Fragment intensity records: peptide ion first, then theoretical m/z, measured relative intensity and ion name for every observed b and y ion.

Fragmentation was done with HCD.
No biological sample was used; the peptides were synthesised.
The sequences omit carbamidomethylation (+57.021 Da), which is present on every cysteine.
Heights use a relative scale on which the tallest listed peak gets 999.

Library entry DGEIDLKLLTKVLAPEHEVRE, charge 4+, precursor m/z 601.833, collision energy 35
pico m/z 148.060, int. 534 y1 | pico m/z 173.056, int. 395 b2 | pico m/z 302.098, int. 799 b3 | pico m/z 304.162, int. 46 y2 | pico m/z 335.169, int. 384 y5++ | pico m/z 403.230, int. 214 y3 | pico m/z 415.182, int. 77 b4 | pico m/z 436.242, int. 85 y11+++ | pico m/z 448.217, int. 999 y7++ | pico m/z 469.925, int. 54 y12+++
pico m/z 483.736, int. 399 y8++ | pico m/z 530.209, int. 103 b5 | pico m/z 532.273, int. 389 y4 | pico m/z 540.278, int. 339 y9++ | pico m/z 545.314, int. 123 y14+++ | pico m/z 588.012, int. 239 y15+++ | pico m/z 589.812, int. 328 y10++ | pico m/z 625.707, int. 275 y16+++ | pico m/z 643.293, int. 62 b6 | pico m/z 653.859, int. 157 y11++
pico m/z 664.049, int. 555 y17+++ | pico m/z 669.331, int. 271 y5 | pico m/z 701.744, int. 567 y18+++ | pico m/z 704.383, int. 214 y12++ | pico m/z 744.758, int. 80 y19+++ | pico m/z 760.925, int. 198 y13++ | pico m/z 763.765, int. 73 y20+++ | pico m/z 798.374, int. 100 y6 | pico m/z 817.467, int. 290 y14++ | pico m/z 881.515, int. 72 y15++
pico m/z 884.472, int. 122 b8 | pico m/z 895.427, int. 761 y7 | pico m/z 966.464, int. 276 y8 | pico m/z 995.570, int. 57 y17++ | pico m/z 1079.548, int. 143 y9 | pico m/z 1098.604, int. 53 b10 | pico m/z 1178.616, int. 78 y10

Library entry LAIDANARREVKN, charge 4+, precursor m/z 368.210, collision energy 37
pico m/z 133.061, int. 81 y1 | pico m/z 185.128, int. 138 b2 | pico m/z 261.156, int. 109 y2 | pico m/z 353.200, int. 16 y9+++ | pico m/z 360.224, int. 20 y3 | pico m/z 391.543, int. 11 y10+++ | pico m/z 401.238, int. 12 y6++ | pico m/z 436.757, int. 41 y7++ | pico m/z 489.267, int. 12 y4 | pico m/z 493.778, int. 34 y8++
pico m/z 529.297, int. 672 y9++ | pico m/z 586.810, int. 999 y10++ | pico m/z 643.352, int. 148 y11++ | pico m/z 645.368, int. 40 y5

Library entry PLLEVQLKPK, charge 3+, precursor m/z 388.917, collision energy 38
pico m/z 147.113, int. 367 y1 | pico m/z 211.144, int. 833 b2 | pico m/z 244.166, int. 999 y2 | pico m/z 324.228, int. 388 b3 | pico m/z 372.261, int. 228 y3 | pico m/z 453.271, int. 345 b4 | pico m/z 485.345, int. 113 y4 | pico m/z 712.472, int. 111 y6

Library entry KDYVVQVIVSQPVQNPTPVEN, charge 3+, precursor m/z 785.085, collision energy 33
pico m/z 133.061, int. 999 y1 | pico m/z 262.103, int. 326 y2 | pico m/z 367.198, int. 243 b6++ | pico m/z 416.732, int. 151 b7++ | pico m/z 458.225, int. 864 y4 | pico m/z 473.274, int. 85 b8++ | pico m/z 506.261, int. 300 b4 | pico m/z 605.329, int. 398 b5 | pico m/z 656.325, int. 300 y6 | pico m/z 733.388, int. 546 b6
pico m/z 832.456, int. 896 b7 | pico m/z 945.540, int. 564 b8 | pico m/z 1044.609, int. 287 b9 | pico m/z 1131.641, int. 125 b10 | pico m/z 1259.699, int. 174 b11

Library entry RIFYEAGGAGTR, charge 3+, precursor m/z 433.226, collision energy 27
pico m/z 175.119, int. 64 y1 | pico m/z 202.616, int. 56 y4++ | pico m/z 231.127, int. 48 y5++ | pico m/z 259.638, int. 53 y6++ | pico m/z 270.192, int. 36 b2 | pico m/z 276.167, int. 42 y2 | pico m/z 290.666, int. 9 b4++ | pico m/z 295.156, int. 36 y7++ | pico m/z 333.188, int. 461 y3 | pico m/z 355.187, int. 49 b5++
pico m/z 390.706, int. 40 b6++ | pico m/z 404.225, int. 238 y4 | pico m/z 417.261, int. 384 b3 | pico m/z 419.216, int. 17 b7++ | pico m/z 447.727, int. 10 b8++ | pico m/z 461.247, int. 412 y5 | pico m/z 518.268, int. 999 y6 | pico m/z 580.324, int. 604 b4 | pico m/z 589.305, int. 474 y7 | pico m/z 709.367, int. 986 b5
pico m/z 718.348, int. 57 y8 | pico m/z 780.404, int. 149 b6 | pico m/z 837.425, int. 52 b7 | pico m/z 894.447, int. 82 b8

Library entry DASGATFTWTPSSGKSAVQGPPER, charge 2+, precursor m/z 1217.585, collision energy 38
pico m/z 175.119, int. 272 y1 | pico m/z 187.071, int. 113 b2 | pico m/z 274.103, int. 53 b3 | pico m/z 331.125, int. 111 b4 | pico m/z 402.162, int. 265 b5 | pico m/z 498.267, int. 381 y4 | pico m/z 503.210, int. 202 b6 | pico m/z 555.289, int. 403 y5 | pico m/z 606.820, int. 54 y12++ | pico m/z 683.347, int. 277 y6
pico m/z 698.863, int. 262 y14++ | pico m/z 749.386, int. 73 y15++ | pico m/z 751.326, int. 65 b8 | pico m/z 782.416, int. 119 y7 | pico m/z 842.426, int. 84 y16++ | pico m/z 853.453, int. 131 y8 | pico m/z 940.485, int. 302 y9 | pico m/z 1068.580, int. 114 y10 | pico m/z 1125.601, int. 199 y11 | pico m/z 1212.633, int. 200 y12
pico m/z 1299.665, int. 122 y13 | pico m/z 1396.718, int. 999 y14 | pico m/z 1497.766, int. 112 y15

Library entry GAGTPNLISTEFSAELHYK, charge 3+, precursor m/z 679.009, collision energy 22
pico m/z 129.066, int. 62 b2 | pico m/z 147.113, int. 5 y1 | pico m/z 186.087, int. 13 b3 | pico m/z 287.135, int. 236 b4 | pico m/z 310.176, int. 7 y2 | pico m/z 447.235, int. 12 y3 | pico m/z 497.753, int. 7 y8++ | pico m/z 560.319, int. 7 y4 | pico m/z 611.315, int. 8 b7 | pico m/z 656.314, int. 36 y11++
pico m/z 689.362, int. 9 y5 | pico m/z 712.856, int. 27 y12++ | pico m/z 760.399, int. 9 y6 | pico m/z 769.398, int. 12 y13++ | pico m/z 826.420, int. 12 y14++ | pico m/z 847.431, int. 27 y7 | pico m/z 874.946, int. 999 y15++ | pico m/z 925.470, int. 14 y16++ | pico m/z 944.957, int. 13 b18++ | pico m/z 953.981, int. 210 y17++
pico m/z 994.499, int. 23 y8 | pico m/z 1311.622, int. 20 y11

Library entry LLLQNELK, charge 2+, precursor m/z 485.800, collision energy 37
pico m/z 147.113, int. 210 y1 | pico m/z 227.175, int. 552 b2 | pico m/z 260.197, int. 315 y2 | pico m/z 316.174, int. 5 y5++ | pico m/z 340.259, int. 16 b3 | pico m/z 372.716, int. 18 y6++ | pico m/z 389.239, int. 112 y3 | pico m/z 503.282, int. 460 y4 | pico m/z 631.341, int. 340 y5 | pico m/z 711.404, int. 10 b6
pico m/z 744.425, int. 999 y6 | pico m/z 857.509, int. 252 y7